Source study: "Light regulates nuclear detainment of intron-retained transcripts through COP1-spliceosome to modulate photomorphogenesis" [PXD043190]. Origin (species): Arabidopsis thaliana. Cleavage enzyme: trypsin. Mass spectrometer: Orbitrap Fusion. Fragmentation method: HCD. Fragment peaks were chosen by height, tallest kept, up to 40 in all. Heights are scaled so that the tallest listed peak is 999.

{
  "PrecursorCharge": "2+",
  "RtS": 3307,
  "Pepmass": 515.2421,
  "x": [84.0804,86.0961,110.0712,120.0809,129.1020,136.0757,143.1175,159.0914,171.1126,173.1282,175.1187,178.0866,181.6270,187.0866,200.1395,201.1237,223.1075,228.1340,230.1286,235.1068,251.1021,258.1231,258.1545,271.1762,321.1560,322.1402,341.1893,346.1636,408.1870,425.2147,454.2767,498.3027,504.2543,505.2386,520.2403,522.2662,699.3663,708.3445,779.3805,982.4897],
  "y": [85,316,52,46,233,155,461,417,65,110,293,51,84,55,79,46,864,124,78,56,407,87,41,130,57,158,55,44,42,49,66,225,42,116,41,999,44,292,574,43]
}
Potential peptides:
- SYAWPSYR (confidence 99%)
Mods: none
Monoisotopic mass: 1028.4716 Da
Precursor error: -1.9 ppm
Explained intensity: 66%
Bonds covered: 5 of 7
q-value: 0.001
Assignments: immonium Y = 136.08, immonium W = 159.09, y1+ = 175.12, a2+ = 223.11, AW-CO internal = 230.13, YA internal = 235.11, b2+ = 251.10, AW internal = 258.12, y2-NH3+ = 321.16, b3+ = 322.14, y5-NH3++ = 346.16, y3-NH3+ = 408.19, y3+ = 425.21, y4-H2O+ = 504.25, y4-NH3+ = 505.24, y4+ = 522.27, y5+ = 708.34, y6+ = 779.38